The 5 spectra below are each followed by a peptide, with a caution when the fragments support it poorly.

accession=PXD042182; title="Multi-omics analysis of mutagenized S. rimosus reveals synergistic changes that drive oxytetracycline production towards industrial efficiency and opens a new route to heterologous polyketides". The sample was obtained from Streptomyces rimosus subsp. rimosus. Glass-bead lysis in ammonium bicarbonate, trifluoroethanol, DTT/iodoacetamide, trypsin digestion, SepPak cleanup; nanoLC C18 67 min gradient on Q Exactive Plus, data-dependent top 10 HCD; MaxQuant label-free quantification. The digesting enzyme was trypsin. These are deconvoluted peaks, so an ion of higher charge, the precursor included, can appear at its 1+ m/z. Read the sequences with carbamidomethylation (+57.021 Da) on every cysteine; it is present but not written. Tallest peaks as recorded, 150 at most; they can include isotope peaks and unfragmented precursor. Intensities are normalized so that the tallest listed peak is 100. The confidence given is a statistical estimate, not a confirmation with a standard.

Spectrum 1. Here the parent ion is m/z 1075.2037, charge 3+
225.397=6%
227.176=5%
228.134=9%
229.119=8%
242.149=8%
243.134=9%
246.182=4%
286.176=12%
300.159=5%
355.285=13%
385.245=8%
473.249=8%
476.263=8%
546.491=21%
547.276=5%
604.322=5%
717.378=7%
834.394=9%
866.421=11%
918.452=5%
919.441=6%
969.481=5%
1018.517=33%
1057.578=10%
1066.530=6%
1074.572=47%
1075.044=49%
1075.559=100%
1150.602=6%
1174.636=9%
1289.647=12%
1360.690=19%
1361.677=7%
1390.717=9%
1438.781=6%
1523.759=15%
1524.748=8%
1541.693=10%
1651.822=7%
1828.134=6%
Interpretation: no reliable match

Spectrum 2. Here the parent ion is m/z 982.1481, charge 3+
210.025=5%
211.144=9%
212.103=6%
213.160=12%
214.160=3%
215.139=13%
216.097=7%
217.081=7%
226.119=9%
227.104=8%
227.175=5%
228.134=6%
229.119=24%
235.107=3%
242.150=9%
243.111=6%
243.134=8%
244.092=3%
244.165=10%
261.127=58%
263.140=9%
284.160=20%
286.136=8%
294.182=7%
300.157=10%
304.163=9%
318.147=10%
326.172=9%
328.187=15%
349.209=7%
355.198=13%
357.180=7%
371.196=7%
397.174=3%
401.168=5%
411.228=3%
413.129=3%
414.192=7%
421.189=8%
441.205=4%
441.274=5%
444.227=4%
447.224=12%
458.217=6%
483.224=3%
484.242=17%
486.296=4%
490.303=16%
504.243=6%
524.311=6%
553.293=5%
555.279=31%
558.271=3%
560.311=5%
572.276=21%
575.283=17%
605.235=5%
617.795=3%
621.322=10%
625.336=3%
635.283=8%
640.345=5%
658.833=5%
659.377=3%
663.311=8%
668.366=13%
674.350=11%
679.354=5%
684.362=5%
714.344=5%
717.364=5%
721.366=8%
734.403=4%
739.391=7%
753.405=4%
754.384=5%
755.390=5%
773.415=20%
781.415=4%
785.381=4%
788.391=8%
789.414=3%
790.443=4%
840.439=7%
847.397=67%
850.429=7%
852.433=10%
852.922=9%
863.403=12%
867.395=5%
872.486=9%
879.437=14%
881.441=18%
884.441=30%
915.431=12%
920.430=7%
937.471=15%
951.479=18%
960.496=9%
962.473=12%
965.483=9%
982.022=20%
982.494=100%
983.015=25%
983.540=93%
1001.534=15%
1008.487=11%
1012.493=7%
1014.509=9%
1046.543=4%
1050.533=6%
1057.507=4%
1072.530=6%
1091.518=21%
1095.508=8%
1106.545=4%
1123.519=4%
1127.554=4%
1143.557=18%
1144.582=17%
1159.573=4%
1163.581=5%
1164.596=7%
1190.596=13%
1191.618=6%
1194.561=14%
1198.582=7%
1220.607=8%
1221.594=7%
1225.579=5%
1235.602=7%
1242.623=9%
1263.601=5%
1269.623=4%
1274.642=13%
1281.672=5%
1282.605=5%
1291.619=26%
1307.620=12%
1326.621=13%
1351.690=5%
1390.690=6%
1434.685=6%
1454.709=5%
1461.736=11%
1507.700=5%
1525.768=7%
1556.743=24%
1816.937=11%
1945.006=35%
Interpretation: EGEDLQIIVGASTGTFGAWQYGDTVTTK, weak, 60%
Fragment matches: y3 at 349.209, b4-H2O at 413.129, y7 at 721.366, b7 at 785.381, y8-NH3 at 867.395, b8-NH3 at 881.441, y8 at 884.441, y9 at 1012.493, y10 at 1198.582, y11 at 1269.623, y12 at 1326.621, b15-NH3 at 1454.709, y14-H2O at 1556.743

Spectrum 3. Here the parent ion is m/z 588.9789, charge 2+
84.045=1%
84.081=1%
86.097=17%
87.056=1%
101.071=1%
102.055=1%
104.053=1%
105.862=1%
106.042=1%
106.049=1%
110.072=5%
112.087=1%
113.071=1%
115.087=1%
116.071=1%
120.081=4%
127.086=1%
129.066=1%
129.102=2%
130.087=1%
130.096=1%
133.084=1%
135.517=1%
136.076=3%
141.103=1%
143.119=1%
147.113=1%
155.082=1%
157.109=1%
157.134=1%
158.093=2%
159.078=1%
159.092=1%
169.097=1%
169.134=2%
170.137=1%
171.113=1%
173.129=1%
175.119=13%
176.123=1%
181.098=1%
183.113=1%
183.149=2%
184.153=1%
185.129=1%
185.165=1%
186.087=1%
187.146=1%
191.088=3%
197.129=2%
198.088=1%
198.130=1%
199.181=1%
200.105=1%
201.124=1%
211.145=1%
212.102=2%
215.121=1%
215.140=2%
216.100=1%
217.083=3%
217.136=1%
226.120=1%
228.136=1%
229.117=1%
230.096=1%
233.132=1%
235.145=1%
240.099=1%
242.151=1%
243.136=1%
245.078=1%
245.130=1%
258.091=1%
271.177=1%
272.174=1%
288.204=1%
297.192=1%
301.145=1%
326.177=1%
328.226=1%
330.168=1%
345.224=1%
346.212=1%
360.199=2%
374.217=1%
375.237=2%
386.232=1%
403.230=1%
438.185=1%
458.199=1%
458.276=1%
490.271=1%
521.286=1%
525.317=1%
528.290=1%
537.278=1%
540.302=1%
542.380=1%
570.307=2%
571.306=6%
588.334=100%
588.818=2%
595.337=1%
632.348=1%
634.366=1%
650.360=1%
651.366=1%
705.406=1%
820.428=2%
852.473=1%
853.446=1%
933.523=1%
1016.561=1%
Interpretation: not identified

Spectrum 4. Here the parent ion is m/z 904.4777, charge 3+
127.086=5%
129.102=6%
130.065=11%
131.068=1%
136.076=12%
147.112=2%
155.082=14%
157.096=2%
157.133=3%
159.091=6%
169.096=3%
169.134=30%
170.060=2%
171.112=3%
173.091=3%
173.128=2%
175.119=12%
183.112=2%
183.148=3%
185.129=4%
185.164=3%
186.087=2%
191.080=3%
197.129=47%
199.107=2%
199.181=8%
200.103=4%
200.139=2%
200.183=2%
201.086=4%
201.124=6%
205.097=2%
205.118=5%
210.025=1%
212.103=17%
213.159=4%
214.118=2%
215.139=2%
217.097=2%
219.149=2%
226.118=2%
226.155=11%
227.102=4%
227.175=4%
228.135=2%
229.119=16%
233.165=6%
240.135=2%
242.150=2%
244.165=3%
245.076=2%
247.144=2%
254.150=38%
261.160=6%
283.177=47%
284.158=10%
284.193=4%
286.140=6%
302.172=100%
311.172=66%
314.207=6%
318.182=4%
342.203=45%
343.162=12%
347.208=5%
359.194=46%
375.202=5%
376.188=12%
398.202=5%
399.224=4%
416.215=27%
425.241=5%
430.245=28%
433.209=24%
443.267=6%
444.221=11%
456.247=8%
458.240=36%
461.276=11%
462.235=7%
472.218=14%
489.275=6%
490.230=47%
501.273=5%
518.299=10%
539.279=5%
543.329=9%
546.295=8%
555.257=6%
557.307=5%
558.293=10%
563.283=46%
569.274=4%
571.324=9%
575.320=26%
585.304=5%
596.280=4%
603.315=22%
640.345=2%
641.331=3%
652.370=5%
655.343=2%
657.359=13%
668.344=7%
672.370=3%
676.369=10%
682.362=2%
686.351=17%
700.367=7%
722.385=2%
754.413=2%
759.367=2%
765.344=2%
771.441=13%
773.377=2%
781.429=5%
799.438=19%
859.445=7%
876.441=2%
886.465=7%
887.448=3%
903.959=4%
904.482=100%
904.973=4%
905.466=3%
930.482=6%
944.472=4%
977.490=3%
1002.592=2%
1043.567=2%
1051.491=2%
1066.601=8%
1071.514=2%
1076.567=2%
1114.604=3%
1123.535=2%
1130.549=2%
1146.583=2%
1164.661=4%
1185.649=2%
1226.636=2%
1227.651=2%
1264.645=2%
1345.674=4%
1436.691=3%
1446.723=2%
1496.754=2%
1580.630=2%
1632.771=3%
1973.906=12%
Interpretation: unassigned

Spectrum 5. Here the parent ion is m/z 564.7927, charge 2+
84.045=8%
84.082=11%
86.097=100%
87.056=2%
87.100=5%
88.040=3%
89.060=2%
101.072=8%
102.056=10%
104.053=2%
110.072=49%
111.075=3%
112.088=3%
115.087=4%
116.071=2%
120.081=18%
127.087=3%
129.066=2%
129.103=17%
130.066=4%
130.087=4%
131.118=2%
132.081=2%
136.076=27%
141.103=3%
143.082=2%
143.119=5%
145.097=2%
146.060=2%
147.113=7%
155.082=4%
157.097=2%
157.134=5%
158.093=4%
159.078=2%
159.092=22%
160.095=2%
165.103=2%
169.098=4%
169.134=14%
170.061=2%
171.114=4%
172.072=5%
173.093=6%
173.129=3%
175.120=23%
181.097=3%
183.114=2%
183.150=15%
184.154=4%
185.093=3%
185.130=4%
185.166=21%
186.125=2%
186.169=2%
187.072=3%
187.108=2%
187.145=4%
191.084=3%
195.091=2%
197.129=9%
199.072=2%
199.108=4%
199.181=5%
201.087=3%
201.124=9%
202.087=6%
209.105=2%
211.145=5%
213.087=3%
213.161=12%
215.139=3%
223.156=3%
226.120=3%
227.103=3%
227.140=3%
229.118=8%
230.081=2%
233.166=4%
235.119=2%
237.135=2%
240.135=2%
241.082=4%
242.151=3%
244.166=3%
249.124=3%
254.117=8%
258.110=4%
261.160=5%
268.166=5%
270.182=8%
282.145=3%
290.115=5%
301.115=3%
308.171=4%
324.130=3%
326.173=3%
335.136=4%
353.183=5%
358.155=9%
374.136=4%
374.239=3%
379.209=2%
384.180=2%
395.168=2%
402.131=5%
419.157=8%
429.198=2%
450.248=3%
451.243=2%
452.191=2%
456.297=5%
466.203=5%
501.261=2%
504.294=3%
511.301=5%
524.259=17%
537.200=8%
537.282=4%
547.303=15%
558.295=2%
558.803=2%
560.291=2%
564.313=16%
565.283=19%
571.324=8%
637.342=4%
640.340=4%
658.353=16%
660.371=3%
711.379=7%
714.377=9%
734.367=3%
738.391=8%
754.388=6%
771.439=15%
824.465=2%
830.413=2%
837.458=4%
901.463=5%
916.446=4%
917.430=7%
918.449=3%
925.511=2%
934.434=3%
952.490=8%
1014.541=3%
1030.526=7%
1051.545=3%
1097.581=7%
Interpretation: NGWLSPLGER, moderate, 80%
Fragment matches: imm E-H2O at 84.045, imm L/I at 86.097, a1 at 87.056, imm L/I isotope at 87.100, imm E at 102.056, imm R-NH3 at 112.088, y1-NH3 at 158.093, imm W at 159.092, imm W isotope at 160.095, b2 at 172.072, y1 at 175.120, internal PLG at 268.166, b3 at 358.155, y5 at 571.324, y6-H2O at 640.340, y6 at 658.353, y7 at 771.439, y9 at 1014.541